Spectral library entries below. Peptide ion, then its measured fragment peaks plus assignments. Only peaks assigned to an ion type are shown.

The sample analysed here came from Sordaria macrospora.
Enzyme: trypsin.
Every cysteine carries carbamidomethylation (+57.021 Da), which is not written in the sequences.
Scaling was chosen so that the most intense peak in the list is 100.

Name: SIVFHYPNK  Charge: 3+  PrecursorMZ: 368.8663
BEGIN PEAKS
• 84.081=12 [K-NH3 immonium]
• 86.097=38 [L/I immonium]
• 87.056=7 [N immonium]
• 110.072=17 [H immonium]
• 120.081=17 [F immonium]
• 130.086=6 [y(1)-NH3]
• 136.076=6 [Y immonium]
• 147.113=9 [y(1)]
• 173.128=100 [a(2)]
• 185.165=4 [internal-IV-CO]
• 201.123=9 [b(2)]
• 212.103=4 [internal-PN]
• 213.159=1 [internal-IV]
• 219.149=14 [internal-VF-CO]
• 244.129=2 [y(2)-NH3]
• 247.144=2 [internal-VF]
• 257.140=2 [internal-FH-CO]
• 261.156=4 [y(2)]
• 273.134=5 [internal-HY-CO]
• 285.134=10 [internal-FH]
• 301.129=12 [internal-HY]
• 329.669=16 [y(5) 2+]
• 341.181=3 [y(3)-NH3]
• 358.208=31 [y(3)]
• 384.203=16 [internal-VFH]
• 403.202=6 [y(6) 2+]
• 448.198=9 [internal-FHY]
• 452.734=4 [y(7) 2+]
• 503.258=3 [y(4)-H2O]
• 512.223=1 [internal-HYPN]
• 521.271=18 [y(4)]
• 547.266=5 [internal-VFHY]
• 658.330=9 [y(5)]
• 805.401=5 [y(6)]
END PEAKS
Reliability: near certain

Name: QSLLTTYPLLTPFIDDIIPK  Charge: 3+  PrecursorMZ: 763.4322
BEGIN PEAKS
• 183.149=17 [internal-PL-CO]
• 187.144=2 [internal-LT-CO]
• 188.104=2 [a(2)]
• 198.087=3 [b(2)-H2O]
• 201.125=1 [internal-SL]
• 211.144=23 [internal-PL]
• 215.139=6 [internal-LT]
• 216.098=7 [b(2)]
• 217.134=20 [internal-PF-CO]
• 226.155=10 [y(2)-H2O]
• 227.177=2 [internal-LL]
• 244.166=70 [y(2)]
• 245.129=21 [internal-PF]
• 311.171=7 [b(3)-H2O]
• 312.156=2 [b(3)-NH3]
• 324.229=15 [internal-PLL]
• 329.181=8 [b(3)]
• 344.145=10 [internal-IDD]
• 357.250=6 [y(3)]
• 358.212=10 [internal-PFI]
• 424.252=3 [b(4)-H2O]
• 425.274=9 [internal-PLLT]
• 442.271=3 [b(4)]
• 457.230=14 [internal-IDDI]
• 470.334=10 [y(4)]
• 473.238=27 [internal-PFID]
• 525.302=3 [b(5)-H2O]
• 526.291=3 [b(5)-NH3]
• 529.301=5 [y(9) 2+]
• 585.362=7 [y(5)]
• 588.264=40 [internal-PFIDD]
• 626.351=14 [b(6)-H2O]
• 644.357=4 [b(6)]
• 700.383=10 [y(6)]
• 701.355=42 [internal-PFIDDI]
• 789.413=38 [b(7)-H2O]
• 807.426=30 [b(7)]
• 813.468=18 [y(7)]
• 814.443=45 [y(14)-NH3 2+]
• 960.535=21 [y(8)]
• 999.561=15 [b(9)-H2O]
• 1000.542=10 [b(9)-NH3]
• 1017.550=10 [b(9)]
• 1057.593=100 [y(9)]
• 1112.633=3 [b(10)-H2O]
• 1158.643=24 [y(10)]
• 1464.853=3 [y(13)-NH3]
END PEAKS
Reliability: near certain

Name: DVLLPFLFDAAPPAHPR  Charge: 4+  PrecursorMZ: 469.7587
BEGIN PEAKS
• 141.102=2 [internal-AP-CO]
• 159.077=4 [internal-DA-CO]
• 169.097=4 [internal-AP]
• 175.119=1 [y(1)]
• 187.072=7 [internal-DA]
• 187.108=31 [a(2)]
• 199.180=5 [internal-LL-CO]
• 215.103=14 [b(2)]
• 217.134=8 [internal-PF-CO]
• 227.175=1 [internal-LL]
• 233.166=3 [internal-FL-CO]
• 235.107=2 [internal-FD-CO]
• 245.128=11 [internal-PF]
• 258.109=2 [internal-DAA]
• 261.160=1 [internal-FL]
• 263.103=7 [internal-FD]
• 272.172=5 [y(2)]
• 306.153=1 [internal-PAH]
• 328.186=14 [b(3)]
• 334.140=7 [internal-FDA]
• 358.211=7 [internal-LPF]
• 403.210=3 [internal-PPAH]
• 405.177=2 [internal-FDAA]
• 409.231=2 [y(3)]
• 441.269=4 [b(4)]
• 480.267=4 [y(4)]
• 538.323=2 [b(5)]
• 577.321=50 [y(5)]
• 620.309=4 [internal-PFLFD]
• 674.373=100 [y(6)]
• 685.392=3 [b(6)]
• 691.341=2 [internal-PFLFDA]
• 745.406=6 [y(7)]
• 816.442=5 [y(8)]
• 1078.543=1 [y(10)]
END PEAKS
Reliability: near certain

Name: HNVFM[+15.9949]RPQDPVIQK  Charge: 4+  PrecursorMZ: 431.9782
BEGIN PEAKS
• 129.102=100 [y(1)-H2O]
• 130.086=45 [y(1)-NH3]
• 147.113=87 [y(1)]
• 224.112=3 [a(2)]
• 235.082=3 [b(2)-NH3]
• 244.165=5 [y(4) 2+]
• 252.109=45 [b(2)]
• 275.171=25 [y(2)]
• 333.166=24 [b(3)-H2O]
• 351.176=52 [b(3)]
• 388.255=81 [y(3)]
• 401.195=7 [b(6) 2+]
• 487.322=26 [y(4)]
• 498.243=9 [b(4)]
• 513.749=7 [b(8) 2+]
• 584.376=49 [y(5)]
• 619.787=6 [b(10) 2+]
• 1077.516=36 [b(9)-CH4SO]
• 1123.506=13 [b(9)-H2O]
END PEAKS
Reliability: near certain